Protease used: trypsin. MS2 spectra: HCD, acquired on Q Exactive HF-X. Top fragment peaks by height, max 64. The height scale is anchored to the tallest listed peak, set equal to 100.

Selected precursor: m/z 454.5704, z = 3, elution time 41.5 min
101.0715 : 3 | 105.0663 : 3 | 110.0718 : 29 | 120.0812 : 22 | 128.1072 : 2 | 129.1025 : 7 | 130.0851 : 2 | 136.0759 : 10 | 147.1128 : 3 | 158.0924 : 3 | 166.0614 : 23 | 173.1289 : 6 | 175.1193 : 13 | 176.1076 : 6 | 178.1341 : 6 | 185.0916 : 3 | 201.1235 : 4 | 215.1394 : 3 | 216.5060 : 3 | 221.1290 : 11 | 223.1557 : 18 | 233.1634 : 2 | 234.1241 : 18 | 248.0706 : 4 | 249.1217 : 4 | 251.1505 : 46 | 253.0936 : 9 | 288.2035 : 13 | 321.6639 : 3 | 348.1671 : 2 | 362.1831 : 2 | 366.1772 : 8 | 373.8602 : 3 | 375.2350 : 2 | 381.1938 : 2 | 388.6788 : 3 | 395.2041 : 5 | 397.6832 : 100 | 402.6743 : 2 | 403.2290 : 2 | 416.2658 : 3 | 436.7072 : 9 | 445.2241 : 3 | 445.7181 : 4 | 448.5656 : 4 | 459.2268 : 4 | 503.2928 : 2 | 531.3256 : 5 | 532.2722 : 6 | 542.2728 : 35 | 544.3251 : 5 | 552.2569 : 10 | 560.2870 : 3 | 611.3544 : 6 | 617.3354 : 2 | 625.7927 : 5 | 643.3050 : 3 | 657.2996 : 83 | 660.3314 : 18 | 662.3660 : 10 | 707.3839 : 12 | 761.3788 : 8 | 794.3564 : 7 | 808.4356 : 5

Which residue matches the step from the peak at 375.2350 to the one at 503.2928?
Peak-to-peak difference 128.0578; matches glutamine (Q), residue mass 128.0586.

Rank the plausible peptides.
1. ELHLDHNQISR (prob. 0.98)

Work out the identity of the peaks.
m/z 175.1193: y1
m/z 375.2350: y3
m/z 503.2928: y4
m/z 617.3354: y5
m/z 560.2870: y9++
m/z 373.8602: y9+++
m/z 158.0924: y1-NH3
m/z 362.1831: b3-H2O
m/z 215.1394: a2
m/z 448.5656: precursor-H2O+++
m/z 101.0715: immonium Q
m/z 110.0718: immonium H